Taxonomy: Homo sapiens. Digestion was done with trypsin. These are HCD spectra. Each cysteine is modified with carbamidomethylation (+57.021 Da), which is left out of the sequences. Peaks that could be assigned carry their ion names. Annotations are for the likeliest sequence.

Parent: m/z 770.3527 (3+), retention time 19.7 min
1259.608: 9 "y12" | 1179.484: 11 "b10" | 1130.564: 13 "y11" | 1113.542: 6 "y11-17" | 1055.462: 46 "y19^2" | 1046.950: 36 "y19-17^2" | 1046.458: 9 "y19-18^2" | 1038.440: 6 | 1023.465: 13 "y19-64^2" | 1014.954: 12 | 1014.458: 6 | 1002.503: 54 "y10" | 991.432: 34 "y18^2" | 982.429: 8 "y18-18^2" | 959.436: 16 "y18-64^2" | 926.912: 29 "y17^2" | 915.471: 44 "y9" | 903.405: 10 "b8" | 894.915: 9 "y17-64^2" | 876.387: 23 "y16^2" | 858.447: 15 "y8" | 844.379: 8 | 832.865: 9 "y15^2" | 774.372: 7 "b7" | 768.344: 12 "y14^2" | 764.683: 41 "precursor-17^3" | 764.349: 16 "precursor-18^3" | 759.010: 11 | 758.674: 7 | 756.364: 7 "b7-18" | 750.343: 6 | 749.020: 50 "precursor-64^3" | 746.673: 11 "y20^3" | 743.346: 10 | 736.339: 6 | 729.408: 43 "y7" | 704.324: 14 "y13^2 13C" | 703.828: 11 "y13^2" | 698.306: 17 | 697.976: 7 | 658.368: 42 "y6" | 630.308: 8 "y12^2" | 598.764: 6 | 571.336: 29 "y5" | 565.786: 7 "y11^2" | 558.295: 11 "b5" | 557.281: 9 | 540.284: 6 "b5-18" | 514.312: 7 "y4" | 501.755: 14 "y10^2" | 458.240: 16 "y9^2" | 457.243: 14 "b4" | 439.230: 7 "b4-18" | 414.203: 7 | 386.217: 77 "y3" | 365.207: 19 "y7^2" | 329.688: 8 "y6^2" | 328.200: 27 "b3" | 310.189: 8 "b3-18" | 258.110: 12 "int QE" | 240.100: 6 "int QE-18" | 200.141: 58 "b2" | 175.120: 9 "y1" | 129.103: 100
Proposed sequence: AKQETSEEM(ox)EQSGEASGKPNR
Estimated confidence: 99%
PTMs: oxidation on M9
Chemical formula: C90H149N29O40S
Calculated mass: 2308.0237 Da
Mass error: +5.4 ppm
Bonds covered: 19 of 20